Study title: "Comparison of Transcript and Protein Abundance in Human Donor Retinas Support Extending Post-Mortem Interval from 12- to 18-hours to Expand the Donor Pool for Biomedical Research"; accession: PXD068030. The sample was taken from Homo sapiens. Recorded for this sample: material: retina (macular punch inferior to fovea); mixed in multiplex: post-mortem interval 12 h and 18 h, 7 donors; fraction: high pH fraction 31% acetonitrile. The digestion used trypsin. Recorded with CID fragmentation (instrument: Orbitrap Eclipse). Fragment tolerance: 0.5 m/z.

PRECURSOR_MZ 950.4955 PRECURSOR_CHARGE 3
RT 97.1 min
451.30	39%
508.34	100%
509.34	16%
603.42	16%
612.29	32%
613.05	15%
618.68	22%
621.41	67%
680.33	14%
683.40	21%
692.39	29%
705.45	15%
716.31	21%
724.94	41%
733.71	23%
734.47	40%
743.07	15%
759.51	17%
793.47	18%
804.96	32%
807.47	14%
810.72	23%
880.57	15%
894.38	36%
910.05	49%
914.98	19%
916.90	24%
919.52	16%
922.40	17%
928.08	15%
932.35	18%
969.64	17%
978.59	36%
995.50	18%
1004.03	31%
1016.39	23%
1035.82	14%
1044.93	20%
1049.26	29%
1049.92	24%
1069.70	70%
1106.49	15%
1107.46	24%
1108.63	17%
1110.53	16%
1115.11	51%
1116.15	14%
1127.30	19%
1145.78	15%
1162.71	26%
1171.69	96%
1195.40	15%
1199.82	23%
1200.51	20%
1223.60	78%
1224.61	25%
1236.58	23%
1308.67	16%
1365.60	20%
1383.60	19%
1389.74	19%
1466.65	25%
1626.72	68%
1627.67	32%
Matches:
  [TMTpro]-EVFLSNLEETC[Carbamidomethyl]PMTC[Carbamidomethyl]ILGK[TMTpro] - confident
Formula: C112[13C]14H207N25[15N]4O38S3
Error: -0.8 ppm
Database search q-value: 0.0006
From protein: Protein polybromo-1 (PBRM1, Q86U86)
Residues: 1214-1232
Protein's organism: Homo sapiens
Peak assignments:
451.30	39% y1
508.34	100% y2
509.34	16% y2 isotope
603.42	16% n/a
612.29	32% y8++
613.05	15% n/a
618.68	22% n/a
621.41	67% y3
680.33	14% b3
683.40	21% b9++ or y9-H2O++
692.39	29% y9++
705.45	15% n/a
716.31	21% n/a
724.94	41% b10-H2O++
733.71	23% b10++ or y10-H2O++
734.47	40% y4
743.07	15% y10++
759.51	17% n/a
793.47	18% b4
804.96	32% b11-H2O++
807.47	14% y11++
810.72	23% n/a
880.57	15% b5
894.38	36% y5
910.05	49% n/a
914.98	19% n/a
916.90	24% n/a
919.52	16% n/a
922.40	17% n/a
928.08	15% b13++
932.35	18% n/a
969.64	17% b14-H2O++
978.59	36% b14++
995.50	18% y6
1004.03	31% n/a
1016.39	23% n/a
1035.82	14% n/a
1044.93	20% n/a
1049.26	29% n/a
1049.92	24% n/a
1069.70	70% n/a
1106.49	15% n/a
1107.46	24% b7
1108.63	17% b7 isotope
1110.53	16% n/a
1115.11	51% b16++
1116.15	14% n/a
1127.30	19% n/a
1145.78	15% n/a
1162.71	26% b17-H2O++
1171.69	96% b17++
1195.40	15% n/a
1199.82	23% n/a
1200.51	20% n/a
1223.60	78% y8
1224.61	25% y8 isotope
1236.58	23% b8
1308.67	16% n/a
1365.60	20% b9
1383.60	19% y9
1389.74	19% n/a
1466.65	25% b10
1626.72	68% b11
1627.67	32% b11 isotope